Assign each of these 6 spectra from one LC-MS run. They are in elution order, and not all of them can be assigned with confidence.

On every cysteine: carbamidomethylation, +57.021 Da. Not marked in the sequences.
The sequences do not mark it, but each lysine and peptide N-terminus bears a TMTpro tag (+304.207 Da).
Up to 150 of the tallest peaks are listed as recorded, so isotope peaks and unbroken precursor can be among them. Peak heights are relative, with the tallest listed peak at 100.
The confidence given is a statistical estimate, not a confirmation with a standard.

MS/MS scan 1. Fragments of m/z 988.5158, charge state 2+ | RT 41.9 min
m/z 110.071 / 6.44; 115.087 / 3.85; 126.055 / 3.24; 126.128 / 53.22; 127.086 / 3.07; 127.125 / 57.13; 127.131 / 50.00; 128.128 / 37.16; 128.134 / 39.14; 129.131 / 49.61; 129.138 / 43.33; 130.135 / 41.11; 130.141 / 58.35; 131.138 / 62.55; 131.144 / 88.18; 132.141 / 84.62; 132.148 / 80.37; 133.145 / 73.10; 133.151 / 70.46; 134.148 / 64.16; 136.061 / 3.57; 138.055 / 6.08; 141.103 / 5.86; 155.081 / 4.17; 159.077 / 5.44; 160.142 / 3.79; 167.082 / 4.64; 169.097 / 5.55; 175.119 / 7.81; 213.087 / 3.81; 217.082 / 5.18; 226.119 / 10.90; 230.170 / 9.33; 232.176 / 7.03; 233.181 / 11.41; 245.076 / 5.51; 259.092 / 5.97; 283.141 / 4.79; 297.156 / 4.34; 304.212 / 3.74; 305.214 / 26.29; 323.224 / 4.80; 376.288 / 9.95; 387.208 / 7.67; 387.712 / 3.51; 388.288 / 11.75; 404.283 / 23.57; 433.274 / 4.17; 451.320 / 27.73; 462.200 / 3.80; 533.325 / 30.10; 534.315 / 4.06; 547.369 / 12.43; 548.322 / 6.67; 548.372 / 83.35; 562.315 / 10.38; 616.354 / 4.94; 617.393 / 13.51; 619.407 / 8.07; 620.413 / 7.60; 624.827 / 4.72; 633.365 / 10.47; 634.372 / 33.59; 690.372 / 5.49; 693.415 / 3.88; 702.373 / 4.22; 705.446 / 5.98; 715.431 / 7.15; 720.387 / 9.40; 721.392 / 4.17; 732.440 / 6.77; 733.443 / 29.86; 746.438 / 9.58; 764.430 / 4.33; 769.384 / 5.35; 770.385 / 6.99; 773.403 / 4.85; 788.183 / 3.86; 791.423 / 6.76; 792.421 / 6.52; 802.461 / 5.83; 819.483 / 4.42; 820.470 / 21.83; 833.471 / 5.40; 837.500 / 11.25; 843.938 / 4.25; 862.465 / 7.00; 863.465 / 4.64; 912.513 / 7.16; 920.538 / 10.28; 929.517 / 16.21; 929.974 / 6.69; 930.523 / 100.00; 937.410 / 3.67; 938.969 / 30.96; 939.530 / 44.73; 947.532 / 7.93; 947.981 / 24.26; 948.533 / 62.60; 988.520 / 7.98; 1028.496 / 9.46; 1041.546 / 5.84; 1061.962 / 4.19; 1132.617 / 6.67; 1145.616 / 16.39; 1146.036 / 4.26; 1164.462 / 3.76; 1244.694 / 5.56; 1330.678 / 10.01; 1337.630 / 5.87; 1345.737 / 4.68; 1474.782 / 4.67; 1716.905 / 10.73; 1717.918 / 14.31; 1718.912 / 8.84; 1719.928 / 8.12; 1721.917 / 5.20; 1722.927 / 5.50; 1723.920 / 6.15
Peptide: VETVSQPSES[+79.9663]PK
Match confidence: confident
Fragment matches: reporter ion 126.128, reporter ion 127.125, reporter ion 127.131, reporter ion 128.128, reporter ion 128.134, reporter ion 129.131, reporter ion 129.138, reporter ion 130.135, reporter ion 130.141, reporter ion 131.138, reporter ion 131.144, reporter ion 132.141, reporter ion 132.148, reporter ion 133.145, reporter ion 133.151, reporter ion 134.148, int. SE 217.082, int. QP 226.119, tag ion 305.214, a1 376.288, b1 404.283, y1 451.320, b2 533.325, y2 548.372, y3-H3PO4 617.393, b3 634.372, a4 705.446, b4-H2O 715.431, b4 733.443, y4-H3PO4 746.438, b5-H2O 802.461, b5 820.470, y5-H3PO4 833.471, a6 920.538, b6-H2O 930.523, p-H3PO4++ 939.530, b6 948.533, p++ 988.520, y6 1028.496, b8 1132.617, y8-H3PO4 1145.616, b10-H3PO4 1330.678, y10-H3PO4 1345.737, y11-H3PO4 1474.782

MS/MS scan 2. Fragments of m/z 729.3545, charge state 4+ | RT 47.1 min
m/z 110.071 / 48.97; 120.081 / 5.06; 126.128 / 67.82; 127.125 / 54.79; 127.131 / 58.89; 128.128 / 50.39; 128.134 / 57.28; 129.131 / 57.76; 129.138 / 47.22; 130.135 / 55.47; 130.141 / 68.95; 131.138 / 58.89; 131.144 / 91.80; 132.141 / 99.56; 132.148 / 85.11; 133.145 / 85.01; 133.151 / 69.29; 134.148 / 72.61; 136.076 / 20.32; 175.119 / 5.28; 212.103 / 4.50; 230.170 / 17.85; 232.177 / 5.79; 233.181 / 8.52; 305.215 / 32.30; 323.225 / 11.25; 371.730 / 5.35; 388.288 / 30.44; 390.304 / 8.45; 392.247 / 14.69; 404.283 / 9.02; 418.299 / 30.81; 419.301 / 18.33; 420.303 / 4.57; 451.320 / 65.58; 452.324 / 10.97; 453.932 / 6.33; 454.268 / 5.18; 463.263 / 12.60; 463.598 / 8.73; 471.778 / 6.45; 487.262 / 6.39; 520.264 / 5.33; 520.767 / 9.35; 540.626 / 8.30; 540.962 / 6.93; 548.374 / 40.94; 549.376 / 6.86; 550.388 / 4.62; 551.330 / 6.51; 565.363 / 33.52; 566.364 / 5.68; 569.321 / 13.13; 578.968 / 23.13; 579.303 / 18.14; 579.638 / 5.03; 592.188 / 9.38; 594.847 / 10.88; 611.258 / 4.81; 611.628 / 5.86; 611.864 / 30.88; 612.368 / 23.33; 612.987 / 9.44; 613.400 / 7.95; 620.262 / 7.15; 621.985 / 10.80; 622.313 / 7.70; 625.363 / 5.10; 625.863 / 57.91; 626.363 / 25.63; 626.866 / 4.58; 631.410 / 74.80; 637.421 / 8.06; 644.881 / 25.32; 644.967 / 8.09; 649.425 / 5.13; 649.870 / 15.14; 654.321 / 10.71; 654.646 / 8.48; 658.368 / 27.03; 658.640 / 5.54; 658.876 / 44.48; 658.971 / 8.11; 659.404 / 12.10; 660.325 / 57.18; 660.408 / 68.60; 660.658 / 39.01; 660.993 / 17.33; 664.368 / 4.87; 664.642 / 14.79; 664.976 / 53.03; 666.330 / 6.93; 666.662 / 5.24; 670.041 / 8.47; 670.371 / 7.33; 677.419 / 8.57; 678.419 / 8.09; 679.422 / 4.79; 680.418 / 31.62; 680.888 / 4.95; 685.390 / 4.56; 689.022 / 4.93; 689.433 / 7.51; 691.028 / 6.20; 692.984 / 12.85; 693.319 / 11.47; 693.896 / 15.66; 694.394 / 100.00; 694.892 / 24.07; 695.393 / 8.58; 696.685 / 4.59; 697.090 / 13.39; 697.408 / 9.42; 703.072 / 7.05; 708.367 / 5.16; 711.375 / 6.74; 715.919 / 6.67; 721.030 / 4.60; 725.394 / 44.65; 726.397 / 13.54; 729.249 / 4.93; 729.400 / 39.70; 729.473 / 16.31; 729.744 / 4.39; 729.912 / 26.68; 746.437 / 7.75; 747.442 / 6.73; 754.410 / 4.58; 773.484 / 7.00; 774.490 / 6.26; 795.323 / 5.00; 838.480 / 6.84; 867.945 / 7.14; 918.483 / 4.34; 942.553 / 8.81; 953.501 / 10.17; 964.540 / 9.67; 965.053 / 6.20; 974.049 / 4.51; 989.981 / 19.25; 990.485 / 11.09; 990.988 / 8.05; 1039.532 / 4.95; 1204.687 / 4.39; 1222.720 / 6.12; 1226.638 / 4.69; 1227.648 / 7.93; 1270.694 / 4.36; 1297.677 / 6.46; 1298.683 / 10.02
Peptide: SPPRPSPGGLHYS[+79.9663]DEDICNK
Match confidence: confident
Fragment matches: imm(H) 110.071, reporter ion 126.128, reporter ion 127.125, reporter ion 127.131, reporter ion 128.128, reporter ion 128.134, reporter ion 129.131, reporter ion 129.138, reporter ion 130.135, reporter ion 130.141, reporter ion 131.138, reporter ion 131.144, reporter ion 132.141, reporter ion 132.148, reporter ion 133.145, reporter ion 133.151, reporter ion 134.148, imm(Y) 136.076, int. PGG 212.103, tag ion 305.215, b4++ 371.730, b1 392.247, y1 451.320, y1 M+1 452.324, b11+++ 463.263, b11+++ M+1 463.598, y2 565.363, y2 M+1 566.364, b9++ 569.321, b14+++ 611.628, b10++ 625.863, b10++ M+1 626.363, b10++ M+2 626.866, b15+++ 654.646, b11-H2O++ 685.390, b16+++ 692.984, b16+++ M+1 693.319, b11++ 694.394, b11++ M+1 694.892, b11++ M+2 695.393, y3-NH3 708.367, y3 725.394, y3 M+1 726.397, y4 838.480, b14-H3PO4++ 867.945, y5 953.501, b16-H3PO4++ 989.981, b16-H3PO4++ M+1 990.485, b16-H3PO4++ M+2 990.988

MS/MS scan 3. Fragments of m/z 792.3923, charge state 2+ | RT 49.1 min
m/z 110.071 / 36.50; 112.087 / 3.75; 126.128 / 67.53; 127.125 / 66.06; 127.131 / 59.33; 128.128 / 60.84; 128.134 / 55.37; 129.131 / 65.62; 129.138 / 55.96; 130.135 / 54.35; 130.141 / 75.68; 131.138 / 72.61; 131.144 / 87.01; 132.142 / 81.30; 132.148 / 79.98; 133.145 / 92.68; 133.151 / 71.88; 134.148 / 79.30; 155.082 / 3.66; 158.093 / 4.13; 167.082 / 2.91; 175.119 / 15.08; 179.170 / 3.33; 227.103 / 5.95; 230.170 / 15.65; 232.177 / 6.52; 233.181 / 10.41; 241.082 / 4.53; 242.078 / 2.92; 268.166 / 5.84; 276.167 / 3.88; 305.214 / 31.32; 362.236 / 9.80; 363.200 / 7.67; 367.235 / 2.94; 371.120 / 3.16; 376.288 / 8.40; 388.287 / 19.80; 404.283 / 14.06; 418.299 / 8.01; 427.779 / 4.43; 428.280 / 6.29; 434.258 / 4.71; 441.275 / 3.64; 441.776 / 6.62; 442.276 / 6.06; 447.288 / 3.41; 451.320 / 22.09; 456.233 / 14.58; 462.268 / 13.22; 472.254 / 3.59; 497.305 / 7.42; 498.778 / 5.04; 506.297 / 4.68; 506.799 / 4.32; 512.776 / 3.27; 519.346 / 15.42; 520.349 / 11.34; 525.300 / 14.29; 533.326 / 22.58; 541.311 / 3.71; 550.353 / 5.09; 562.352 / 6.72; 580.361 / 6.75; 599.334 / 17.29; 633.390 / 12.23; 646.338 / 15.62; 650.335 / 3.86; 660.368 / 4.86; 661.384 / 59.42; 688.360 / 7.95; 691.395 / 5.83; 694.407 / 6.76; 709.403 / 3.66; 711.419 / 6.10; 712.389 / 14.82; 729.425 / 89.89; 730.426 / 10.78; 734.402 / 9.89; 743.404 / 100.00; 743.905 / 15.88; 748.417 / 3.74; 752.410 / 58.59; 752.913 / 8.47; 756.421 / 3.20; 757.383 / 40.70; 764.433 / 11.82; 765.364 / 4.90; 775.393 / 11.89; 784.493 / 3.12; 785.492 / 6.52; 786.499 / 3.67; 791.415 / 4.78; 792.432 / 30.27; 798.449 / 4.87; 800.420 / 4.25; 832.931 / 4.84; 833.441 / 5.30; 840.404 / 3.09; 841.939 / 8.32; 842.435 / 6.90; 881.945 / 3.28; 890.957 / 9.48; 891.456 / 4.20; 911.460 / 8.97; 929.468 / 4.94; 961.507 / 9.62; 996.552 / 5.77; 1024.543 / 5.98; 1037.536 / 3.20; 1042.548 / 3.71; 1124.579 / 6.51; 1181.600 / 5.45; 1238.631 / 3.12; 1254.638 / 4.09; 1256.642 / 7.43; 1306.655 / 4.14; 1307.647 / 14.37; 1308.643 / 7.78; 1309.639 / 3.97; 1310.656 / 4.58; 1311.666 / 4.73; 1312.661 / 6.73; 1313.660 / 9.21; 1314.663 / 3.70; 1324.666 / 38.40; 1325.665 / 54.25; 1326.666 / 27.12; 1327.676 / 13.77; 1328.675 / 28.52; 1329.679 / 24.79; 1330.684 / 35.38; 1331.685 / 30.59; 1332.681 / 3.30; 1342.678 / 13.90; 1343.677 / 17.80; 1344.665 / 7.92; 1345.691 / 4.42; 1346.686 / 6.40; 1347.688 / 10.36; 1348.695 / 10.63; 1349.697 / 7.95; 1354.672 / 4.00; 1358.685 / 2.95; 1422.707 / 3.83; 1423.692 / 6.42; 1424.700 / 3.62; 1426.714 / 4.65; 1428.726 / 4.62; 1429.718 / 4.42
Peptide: GYYS[+79.9663]PGIVSTR
Match confidence: confident
Fragment matches: imm(R-NH3) 112.087, reporter ion 126.128, reporter ion 127.125, reporter ion 127.131, reporter ion 128.128, reporter ion 128.134, reporter ion 129.131, reporter ion 129.138, reporter ion 130.135, reporter ion 130.141, reporter ion 131.138, reporter ion 131.144, reporter ion 132.142, reporter ion 132.148, reporter ion 133.145, reporter ion 133.151, reporter ion 134.148, y1-NH3 158.093, y1 175.119, int. PGI 268.166, y2 276.167, tag ion 305.214, b1 362.236, y3 363.200, int. PGIV 367.235, y4 462.268, a2 497.305, b2 525.300, a3 660.368, b3 688.360, y7-H2O 711.419, y7 729.425, y7 M+1 730.426, p-H3PO4++ 743.404, p-H3PO4++ M+1 743.905, b4-H3PO4 757.383, y8-H3PO4 798.449, b6-H3PO4 911.460, y9-H3PO4 961.507, b7-H3PO4 1024.543, y10-H3PO4 1124.579

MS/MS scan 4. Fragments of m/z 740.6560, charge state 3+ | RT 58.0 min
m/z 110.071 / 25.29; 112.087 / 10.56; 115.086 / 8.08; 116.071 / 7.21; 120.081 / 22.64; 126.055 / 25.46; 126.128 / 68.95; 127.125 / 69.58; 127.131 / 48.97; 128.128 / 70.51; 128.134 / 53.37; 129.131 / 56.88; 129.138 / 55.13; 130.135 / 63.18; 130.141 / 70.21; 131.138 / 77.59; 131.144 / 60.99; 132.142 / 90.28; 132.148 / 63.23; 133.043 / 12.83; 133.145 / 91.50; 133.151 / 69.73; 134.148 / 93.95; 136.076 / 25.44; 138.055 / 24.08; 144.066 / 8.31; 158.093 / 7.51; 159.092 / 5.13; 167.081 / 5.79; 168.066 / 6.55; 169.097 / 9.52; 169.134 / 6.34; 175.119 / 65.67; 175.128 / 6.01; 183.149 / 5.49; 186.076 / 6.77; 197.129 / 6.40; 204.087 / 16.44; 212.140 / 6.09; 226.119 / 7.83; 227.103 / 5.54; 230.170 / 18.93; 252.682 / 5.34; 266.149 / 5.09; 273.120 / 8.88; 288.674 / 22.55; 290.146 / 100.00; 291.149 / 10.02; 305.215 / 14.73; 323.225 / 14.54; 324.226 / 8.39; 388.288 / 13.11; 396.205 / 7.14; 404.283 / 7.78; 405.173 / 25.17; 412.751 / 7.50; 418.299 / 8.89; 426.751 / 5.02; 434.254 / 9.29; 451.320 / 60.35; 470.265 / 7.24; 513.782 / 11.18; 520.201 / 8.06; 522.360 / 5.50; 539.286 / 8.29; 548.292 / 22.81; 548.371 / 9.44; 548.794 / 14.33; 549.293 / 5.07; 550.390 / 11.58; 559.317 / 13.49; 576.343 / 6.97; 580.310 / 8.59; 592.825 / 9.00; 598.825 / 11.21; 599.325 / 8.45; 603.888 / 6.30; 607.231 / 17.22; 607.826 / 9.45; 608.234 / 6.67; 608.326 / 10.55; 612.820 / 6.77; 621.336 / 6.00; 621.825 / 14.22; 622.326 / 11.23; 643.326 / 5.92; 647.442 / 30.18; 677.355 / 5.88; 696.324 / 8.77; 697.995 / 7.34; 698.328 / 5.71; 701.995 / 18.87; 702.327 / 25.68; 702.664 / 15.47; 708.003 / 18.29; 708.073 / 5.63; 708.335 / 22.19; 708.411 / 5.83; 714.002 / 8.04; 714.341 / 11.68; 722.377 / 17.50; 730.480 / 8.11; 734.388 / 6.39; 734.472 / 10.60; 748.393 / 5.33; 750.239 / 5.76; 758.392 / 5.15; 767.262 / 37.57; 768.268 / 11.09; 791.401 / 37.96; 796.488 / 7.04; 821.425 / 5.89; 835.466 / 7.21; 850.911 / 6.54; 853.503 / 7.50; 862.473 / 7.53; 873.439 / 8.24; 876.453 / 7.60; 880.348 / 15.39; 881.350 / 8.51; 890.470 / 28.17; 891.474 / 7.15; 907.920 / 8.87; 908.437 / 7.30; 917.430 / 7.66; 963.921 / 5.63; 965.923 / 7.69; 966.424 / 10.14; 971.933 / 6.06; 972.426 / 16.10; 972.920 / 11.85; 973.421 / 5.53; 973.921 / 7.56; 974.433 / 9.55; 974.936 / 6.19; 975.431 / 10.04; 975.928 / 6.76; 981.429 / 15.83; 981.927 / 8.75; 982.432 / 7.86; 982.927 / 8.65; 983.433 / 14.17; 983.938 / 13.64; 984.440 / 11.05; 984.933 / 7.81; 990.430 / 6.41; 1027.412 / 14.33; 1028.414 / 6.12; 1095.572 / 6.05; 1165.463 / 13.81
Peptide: RDYLSSS[+79.9663]FLCSDDDR
Match confidence: probable
Other contenders: RDYLSS[+79.9663]SFLCSDDDR - unlikely
Fragment matches for the leading candidate: imm(R-NH3) 112.087, imm(F) 120.081, reporter ion 126.128, reporter ion 127.125, reporter ion 127.131, reporter ion 128.128, reporter ion 128.134, reporter ion 129.131, reporter ion 129.138, reporter ion 130.135, reporter ion 130.141, reporter ion 131.138, reporter ion 131.144, reporter ion 132.142, reporter ion 132.148, imm(C(cam)) 133.043, reporter ion 133.145, reporter ion 133.151, reporter ion 134.148, imm(Y) 136.076, y1-NH3 158.093, y1 175.119, y2-NH3 273.120, b2++ 288.674, y2 290.146, y2 M+1 291.149, tag ion 305.215, y3 405.173, b4++ 426.751, b5++ 470.265, b6++ 513.782, y4 520.201, b7-H3PO4++ 548.292, b7-H3PO4++ M+1 548.794, b7-H3PO4++ M+2 549.293, b2-NH3 559.317, b2 576.343, y5 607.231, y5 M+1 608.234, b8-H3PO4++ 621.825, b8-H3PO4++ M+1 622.326, p-H3PO4+++ 708.003, p-H3PO4+++ M+1 708.335, b3-NH3 722.377, y6-NH3 750.239, y6 767.262, y6 M+1 768.268, b4-NH3 835.466, y7 880.348, y7 M+1 881.350, b13++ 965.923, b13++ M+1 966.424, y8 1027.412, y8 M+1 1028.414, b7-H3PO4 1095.572

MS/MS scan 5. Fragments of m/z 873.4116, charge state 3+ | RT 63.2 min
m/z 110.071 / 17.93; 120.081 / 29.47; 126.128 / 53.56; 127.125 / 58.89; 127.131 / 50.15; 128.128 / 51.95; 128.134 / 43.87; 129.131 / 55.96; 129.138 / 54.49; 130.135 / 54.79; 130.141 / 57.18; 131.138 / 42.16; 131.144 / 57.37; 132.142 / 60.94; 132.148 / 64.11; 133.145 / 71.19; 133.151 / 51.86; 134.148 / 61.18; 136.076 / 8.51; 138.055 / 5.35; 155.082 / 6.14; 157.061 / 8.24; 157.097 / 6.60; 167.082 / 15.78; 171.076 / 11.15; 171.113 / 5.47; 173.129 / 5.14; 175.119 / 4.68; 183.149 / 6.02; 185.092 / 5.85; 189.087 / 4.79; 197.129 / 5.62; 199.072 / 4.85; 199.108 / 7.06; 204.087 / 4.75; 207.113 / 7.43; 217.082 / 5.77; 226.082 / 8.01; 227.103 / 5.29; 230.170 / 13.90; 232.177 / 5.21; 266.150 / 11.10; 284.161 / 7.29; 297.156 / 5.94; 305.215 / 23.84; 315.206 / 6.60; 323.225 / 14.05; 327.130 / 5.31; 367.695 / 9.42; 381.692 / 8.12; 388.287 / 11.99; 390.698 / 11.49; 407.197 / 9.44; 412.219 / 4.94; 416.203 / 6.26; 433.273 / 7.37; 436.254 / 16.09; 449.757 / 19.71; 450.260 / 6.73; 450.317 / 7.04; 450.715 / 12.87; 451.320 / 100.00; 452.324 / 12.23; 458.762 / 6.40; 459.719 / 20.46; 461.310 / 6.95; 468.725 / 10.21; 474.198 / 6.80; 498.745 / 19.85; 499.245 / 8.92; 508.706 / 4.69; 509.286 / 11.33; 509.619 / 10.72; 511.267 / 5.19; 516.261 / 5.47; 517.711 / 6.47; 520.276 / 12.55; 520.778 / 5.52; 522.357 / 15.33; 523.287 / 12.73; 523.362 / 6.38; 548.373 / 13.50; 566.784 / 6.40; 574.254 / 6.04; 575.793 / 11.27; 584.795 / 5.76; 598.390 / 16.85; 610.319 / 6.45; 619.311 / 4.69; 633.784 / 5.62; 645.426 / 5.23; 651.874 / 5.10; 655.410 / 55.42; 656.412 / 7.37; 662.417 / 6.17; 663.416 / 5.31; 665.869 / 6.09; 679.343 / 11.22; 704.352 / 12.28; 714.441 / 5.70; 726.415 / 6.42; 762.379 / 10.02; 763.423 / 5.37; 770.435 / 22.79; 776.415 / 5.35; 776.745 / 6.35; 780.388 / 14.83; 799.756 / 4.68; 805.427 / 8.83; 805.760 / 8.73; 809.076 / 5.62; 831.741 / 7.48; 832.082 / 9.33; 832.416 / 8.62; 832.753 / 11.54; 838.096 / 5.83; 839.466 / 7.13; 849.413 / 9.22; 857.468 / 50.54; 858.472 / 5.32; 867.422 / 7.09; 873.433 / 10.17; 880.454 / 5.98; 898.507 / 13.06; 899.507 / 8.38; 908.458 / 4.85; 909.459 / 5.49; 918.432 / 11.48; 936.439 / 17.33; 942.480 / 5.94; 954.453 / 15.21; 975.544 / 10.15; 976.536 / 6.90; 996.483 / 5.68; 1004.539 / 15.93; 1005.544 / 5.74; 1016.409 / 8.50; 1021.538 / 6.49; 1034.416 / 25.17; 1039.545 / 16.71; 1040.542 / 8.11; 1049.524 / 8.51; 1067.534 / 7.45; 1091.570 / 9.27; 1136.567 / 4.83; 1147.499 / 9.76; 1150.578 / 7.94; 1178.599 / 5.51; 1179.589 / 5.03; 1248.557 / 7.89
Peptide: MSSS[+79.9663]TSSLTSSSSFSDGFK
Match confidence: likely
Other contenders: MSSST[+79.9663]SSLTSSSSFSDGFK - unlikely
Fragment matches for the leading candidate: imm(F) 120.081, reporter ion 126.128, reporter ion 127.125, reporter ion 127.131, reporter ion 128.128, reporter ion 128.134, reporter ion 129.131, reporter ion 129.138, reporter ion 130.135, reporter ion 130.141, reporter ion 131.138, reporter ion 131.144, reporter ion 132.142, reporter ion 132.148, reporter ion 133.145, reporter ion 133.151, reporter ion 134.148, tag ion 305.215, b1 436.254, y1 451.320, y1 M+1 452.324, b2 523.287, y2 598.390, b3 610.319, y3 655.410, y3 M+1 656.412, b4-H3PO4 679.343, y4 770.435, b5-H3PO4 780.388, y5-H2O 839.466, y5 857.468, y5 M+1 858.472, b7-H3PO4 954.453, y6 1004.539, y6 M+1 1005.544, b7-H2O 1034.416, b8-H3PO4 1067.534, y7 1091.570, b8-H2O 1147.499, y8 1178.599, b9-H2O 1248.557

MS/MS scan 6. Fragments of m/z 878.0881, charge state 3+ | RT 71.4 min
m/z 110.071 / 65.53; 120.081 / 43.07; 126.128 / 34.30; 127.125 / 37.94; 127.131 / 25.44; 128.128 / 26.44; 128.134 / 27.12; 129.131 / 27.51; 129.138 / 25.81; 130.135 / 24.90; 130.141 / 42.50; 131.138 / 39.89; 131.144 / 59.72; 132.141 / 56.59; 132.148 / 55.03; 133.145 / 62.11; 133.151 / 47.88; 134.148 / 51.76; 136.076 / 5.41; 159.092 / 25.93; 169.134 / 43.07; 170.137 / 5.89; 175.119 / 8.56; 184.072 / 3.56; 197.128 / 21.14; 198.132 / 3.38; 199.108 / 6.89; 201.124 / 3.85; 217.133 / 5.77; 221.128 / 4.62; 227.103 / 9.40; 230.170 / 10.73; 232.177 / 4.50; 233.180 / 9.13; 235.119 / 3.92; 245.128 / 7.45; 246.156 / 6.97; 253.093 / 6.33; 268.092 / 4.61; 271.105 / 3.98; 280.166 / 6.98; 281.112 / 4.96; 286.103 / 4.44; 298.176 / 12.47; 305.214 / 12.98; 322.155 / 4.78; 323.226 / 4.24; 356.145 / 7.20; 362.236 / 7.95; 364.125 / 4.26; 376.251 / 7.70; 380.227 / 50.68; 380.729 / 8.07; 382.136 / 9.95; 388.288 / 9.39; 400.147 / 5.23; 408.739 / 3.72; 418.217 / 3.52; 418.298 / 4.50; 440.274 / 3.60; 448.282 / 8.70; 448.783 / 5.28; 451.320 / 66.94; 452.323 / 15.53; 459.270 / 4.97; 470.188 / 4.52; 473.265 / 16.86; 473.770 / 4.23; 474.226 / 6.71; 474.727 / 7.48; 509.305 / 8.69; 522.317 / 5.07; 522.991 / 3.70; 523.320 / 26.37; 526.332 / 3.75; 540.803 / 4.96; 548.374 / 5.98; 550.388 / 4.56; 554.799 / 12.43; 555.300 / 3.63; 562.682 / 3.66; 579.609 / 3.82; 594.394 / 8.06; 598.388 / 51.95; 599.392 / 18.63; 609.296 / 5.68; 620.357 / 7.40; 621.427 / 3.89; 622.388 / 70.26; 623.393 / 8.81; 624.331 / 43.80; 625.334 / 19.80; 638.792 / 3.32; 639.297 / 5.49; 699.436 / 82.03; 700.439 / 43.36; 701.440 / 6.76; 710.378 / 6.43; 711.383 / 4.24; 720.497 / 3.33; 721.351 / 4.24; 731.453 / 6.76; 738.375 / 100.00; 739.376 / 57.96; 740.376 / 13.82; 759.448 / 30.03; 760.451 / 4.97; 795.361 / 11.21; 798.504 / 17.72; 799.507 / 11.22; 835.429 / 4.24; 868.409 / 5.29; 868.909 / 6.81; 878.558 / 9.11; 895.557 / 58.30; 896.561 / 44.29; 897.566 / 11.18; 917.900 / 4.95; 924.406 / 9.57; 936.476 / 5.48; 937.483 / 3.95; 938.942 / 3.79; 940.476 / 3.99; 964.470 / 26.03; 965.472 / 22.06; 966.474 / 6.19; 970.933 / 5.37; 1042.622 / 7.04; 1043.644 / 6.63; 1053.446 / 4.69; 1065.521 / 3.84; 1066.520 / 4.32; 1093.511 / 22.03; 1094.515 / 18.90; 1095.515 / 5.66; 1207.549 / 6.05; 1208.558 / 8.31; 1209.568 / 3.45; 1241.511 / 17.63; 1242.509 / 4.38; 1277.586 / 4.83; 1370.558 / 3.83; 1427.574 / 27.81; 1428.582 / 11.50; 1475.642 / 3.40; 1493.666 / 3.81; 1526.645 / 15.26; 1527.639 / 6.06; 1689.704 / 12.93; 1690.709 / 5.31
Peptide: GFDNPEENS[+79.9663]SEFPVTFK
Match confidence: possible
Other contenders: GFDNPEENSS[+79.9663]EFPVTFK - possible
Fragment matches for the leading candidate: imm(F) 120.081, reporter ion 126.128, reporter ion 127.125, reporter ion 127.131, reporter ion 128.128, reporter ion 128.134, reporter ion 129.131, reporter ion 129.138, reporter ion 130.135, reporter ion 130.141, reporter ion 131.138, reporter ion 131.144, reporter ion 132.141, reporter ion 132.148, reporter ion 133.145, reporter ion 133.151, reporter ion 134.148, int. PV-CO 169.134, int. PV-CO M+1 170.137, int. PV 197.128, int. PV M+1 198.132, int. PE-CO 199.108, int. VT 201.124, int. FP-CO 217.133, int. PE 227.103, int. FP 245.128, int. PVT-H2O 280.166, int. PVT 298.176, tag ion 305.214, int. PEE 356.145, b1 362.236, y5++ 448.282, y5++ M+1 448.783, y1 451.320, y1 M+1 452.323, int. NPEE 470.188, b2 509.305, y2 598.388, y2 M+1 599.392, b3 624.331, b3 M+1 625.334, y3 699.436, y3 M+1 700.439, y3 M+2 701.440, a4 710.378, a4 M+1 711.383, b4-NH3 721.351, b4 738.375, b4 M+1 739.376, b4 M+2 740.376, y4 798.504, y4 M+1 799.507, b5 835.429, y5 895.557, y5 M+1 896.561, y5 M+2 897.566, a6 936.476, a6 M+1 937.483, y13-H2O++ 938.942, b6 964.470, b6 M+1 965.472, b6 M+2 966.474, y6 1042.622, a7 1065.521, a7 M+1 1066.520, b7 1093.511, b7 M+1 1094.515, b7 M+2 1095.515, b8 1207.549, b8 M+1 1208.558, b8 M+2 1209.568

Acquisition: Sample organism: Homo sapiens. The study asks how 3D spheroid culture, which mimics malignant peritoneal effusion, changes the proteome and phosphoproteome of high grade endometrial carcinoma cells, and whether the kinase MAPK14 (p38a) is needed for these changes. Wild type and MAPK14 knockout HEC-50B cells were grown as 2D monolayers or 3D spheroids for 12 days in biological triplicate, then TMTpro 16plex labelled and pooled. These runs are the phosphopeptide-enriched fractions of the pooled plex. Experimental condition: strain: HEC-50B; material: cells; time: 12 days culture; extract: phosphopeptides (Fe-NTA enrichment); mixed conditions: wild type and MAPK14 knockout, 2D monolayer and 3D spheroid; fraction: 1. Proteins were proteolysed with trypsin. Fragmentation was carried out by HCD, with Orbitrap Exploris 480 as the instrument.